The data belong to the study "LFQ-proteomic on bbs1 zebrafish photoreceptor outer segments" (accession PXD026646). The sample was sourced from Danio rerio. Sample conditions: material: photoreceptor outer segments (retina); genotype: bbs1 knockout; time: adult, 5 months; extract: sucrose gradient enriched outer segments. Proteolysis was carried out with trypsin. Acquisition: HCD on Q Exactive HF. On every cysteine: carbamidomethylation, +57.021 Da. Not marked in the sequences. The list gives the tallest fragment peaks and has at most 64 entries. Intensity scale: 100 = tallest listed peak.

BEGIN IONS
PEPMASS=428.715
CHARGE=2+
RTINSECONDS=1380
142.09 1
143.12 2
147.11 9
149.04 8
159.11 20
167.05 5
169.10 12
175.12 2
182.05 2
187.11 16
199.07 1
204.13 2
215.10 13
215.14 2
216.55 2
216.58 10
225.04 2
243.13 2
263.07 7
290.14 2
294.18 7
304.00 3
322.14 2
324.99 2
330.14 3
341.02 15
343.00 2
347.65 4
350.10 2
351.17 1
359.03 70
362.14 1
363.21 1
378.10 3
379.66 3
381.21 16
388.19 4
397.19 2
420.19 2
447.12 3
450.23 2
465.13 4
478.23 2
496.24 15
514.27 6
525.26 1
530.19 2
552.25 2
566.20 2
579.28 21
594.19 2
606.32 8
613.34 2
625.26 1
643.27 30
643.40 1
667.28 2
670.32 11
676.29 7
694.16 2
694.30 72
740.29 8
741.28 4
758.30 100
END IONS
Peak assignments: [(147.11, "y1"), (159.11, "a2"), (169.10, "b2-H2O"), (187.11, "b2"), (204.13, "y2"), (351.17, "y3"), (450.23, "y4-CH4SO"), (606.32, "y6-CH4SO"), (670.32, "y6")]
Match: SVGVYM[Oxidation]GK (fairly confident)
Molecular formula: C37H61N9O12S; Calculated mass: 855.4160 Da; Backbone bonds with an ion: 4 of 7; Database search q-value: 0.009; Observed mass: 855.415 Da
Apparently also in the isolation window: VDM[Oxidation]DSFK, 2+, precursor 429.19. Ions: b2 215.10, y2 294.18, b3 362.14, y3 381.21, y4 496.24, y5 643.27, y6 758.30